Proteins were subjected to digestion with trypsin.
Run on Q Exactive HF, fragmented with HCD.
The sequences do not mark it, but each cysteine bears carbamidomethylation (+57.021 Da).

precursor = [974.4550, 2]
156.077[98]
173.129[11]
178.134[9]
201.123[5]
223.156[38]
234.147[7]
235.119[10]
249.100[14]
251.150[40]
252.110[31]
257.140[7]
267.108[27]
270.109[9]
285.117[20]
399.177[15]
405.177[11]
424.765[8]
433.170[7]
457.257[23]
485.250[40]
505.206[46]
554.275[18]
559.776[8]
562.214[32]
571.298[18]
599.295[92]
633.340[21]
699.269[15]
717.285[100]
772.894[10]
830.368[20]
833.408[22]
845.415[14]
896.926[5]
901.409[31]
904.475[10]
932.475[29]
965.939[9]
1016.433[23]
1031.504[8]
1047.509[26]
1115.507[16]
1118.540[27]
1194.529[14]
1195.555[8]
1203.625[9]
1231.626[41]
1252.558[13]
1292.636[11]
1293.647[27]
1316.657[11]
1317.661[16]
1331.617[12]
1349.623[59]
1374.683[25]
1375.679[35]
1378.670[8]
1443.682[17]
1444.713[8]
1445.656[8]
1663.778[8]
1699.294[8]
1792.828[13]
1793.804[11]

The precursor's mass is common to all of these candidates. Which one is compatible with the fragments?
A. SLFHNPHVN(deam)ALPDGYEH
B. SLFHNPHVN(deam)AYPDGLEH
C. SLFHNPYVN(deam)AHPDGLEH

A
Totals of matched b and y ions: 22 for A, 20 for B and 11 for C.

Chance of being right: 99%
Assigned peaks: 717.285 -> y_6, 156.077 -> y_1, 599.295 -> b_5, 1349.623 -> y_12, 505.206 -> y_4, 1231.626 -> b_11, 485.250 -> b_4, 562.214 -> int(PDGYE), 252.110 -> int(HN), 901.409 -> y_8, 932.475 -> b_8, 1118.540 -> b_10, 267.108 -> y_2-H2O, 1047.509 -> b_9, 457.257 -> a_4, 1016.433 -> y_9, 833.408 -> b_7, 633.340 -> int(PHVN(deam)AL), 285.117 -> y_2, 830.368 -> y_7, 571.298 -> a_5, 1115.507 -> y_10, 399.177 -> int(FHN), 699.269 -> y_6-H2O, 1792.828 -> b_16, 1252.558 -> y_11, 1331.617 -> y_12-H2O, 173.129 -> a_2, 904.475 -> a_8, 235.119 -> int(PH), 1203.625 -> a_11, 965.939 -> prec-NH3^2, 270.109 -> int(PDG), 1445.656 -> y_13-H2O, 1663.778 -> b_15, 559.776 -> b_10^2, 433.170 -> int(PDGY), 896.926 -> b_16^2, 201.123 -> b_2